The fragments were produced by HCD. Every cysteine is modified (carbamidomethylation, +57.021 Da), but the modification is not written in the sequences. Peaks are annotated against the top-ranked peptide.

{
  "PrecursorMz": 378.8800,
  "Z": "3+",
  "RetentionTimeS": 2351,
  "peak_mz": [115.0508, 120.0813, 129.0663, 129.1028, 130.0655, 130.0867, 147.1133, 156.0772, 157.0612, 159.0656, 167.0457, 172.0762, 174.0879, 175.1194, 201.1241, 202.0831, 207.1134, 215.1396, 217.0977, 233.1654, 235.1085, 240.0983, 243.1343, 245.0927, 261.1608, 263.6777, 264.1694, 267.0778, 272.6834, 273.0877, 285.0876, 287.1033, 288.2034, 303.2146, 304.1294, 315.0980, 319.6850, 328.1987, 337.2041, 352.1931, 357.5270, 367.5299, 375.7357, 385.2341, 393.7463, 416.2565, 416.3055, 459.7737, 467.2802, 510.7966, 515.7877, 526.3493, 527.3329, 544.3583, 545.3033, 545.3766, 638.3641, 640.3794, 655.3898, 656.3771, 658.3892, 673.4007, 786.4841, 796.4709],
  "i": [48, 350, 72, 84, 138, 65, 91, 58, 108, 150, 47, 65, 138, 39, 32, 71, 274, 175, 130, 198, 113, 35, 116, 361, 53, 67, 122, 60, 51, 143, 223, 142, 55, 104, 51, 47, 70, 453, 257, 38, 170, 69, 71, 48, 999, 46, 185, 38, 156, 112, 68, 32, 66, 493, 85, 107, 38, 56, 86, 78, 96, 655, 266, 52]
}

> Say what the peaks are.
{"120.0813": "imm(F)", "129.1028": "y1-H2O+", "130.0867": "y1-NH3+", "147.1133": "y1+", "174.0879": "a2+", "202.0831": "b2+", "207.1134": "internal SF-CO", "215.1396": "internal LE-CO", "217.0977": "internal SF-H2O", "233.1654": "internal FL-CO", "235.1085": "internal SF", "243.1343": "internal LE", "261.1608": "internal FL", "264.1694": "y4-NH3++", "272.6834": "y4++", "303.2146": "y2+", "328.1987": "y5-H2O++", "337.2041": "y5++", "385.2341": "y6-NH3++", "393.7463": "y6++", "467.2802": "y7++", "510.7966": "y8++", "526.3493": "y4-H2O+", "527.3329": "y4-NH3+", "544.3583": "y4+", "655.3898": "y5-H2O+", "656.3771": "y5-NH3+", "673.4007": "y5+", "786.4841": "y6+"}

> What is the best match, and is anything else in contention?
1) NSFLEQLRK	confident

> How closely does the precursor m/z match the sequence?
The mass error is -1.0 ppm, as the calculated m/z is 378.8804.

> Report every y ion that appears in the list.
y1, y2, y4, y5, y6, y7 and y8.

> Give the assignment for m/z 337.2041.
The ion y5++ accounts for m/z 337.2041: the last 5 residues (EQLRK), charge 2+.

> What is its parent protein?
D-aminoacyl-tRNA deacylase 1 (DTD1, Q8TEA8), residues 107 to 115.